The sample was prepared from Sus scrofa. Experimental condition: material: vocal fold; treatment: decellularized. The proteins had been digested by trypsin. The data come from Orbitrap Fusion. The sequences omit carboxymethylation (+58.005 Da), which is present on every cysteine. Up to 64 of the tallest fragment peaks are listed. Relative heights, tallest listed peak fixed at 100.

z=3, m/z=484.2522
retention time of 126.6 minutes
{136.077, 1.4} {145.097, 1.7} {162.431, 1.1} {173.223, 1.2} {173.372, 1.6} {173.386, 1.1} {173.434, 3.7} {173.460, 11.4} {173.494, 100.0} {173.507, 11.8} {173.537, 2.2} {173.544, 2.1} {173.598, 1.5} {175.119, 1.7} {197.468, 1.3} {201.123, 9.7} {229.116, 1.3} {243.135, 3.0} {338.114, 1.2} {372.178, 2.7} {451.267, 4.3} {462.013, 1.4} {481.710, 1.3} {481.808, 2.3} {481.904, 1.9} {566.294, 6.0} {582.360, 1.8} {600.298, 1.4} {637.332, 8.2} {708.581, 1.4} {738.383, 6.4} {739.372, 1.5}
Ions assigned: 175.119 y1, 451.267 y3, 566.294 y4, 637.332 y5, 738.383 y6, 229.116 b2, 600.298 b5, 201.123 a2, 372.178 internal-IEE, 136.077 immonium Y
Leading candidate: DIIEEITADYIR (confidence 99%)
Modifications: none | Molecular formula: C64H103N15O23 | Share of listed intensity explained: 22% | Cleavages seen: 7 of 11 | Neutral mass: 1449.735 Da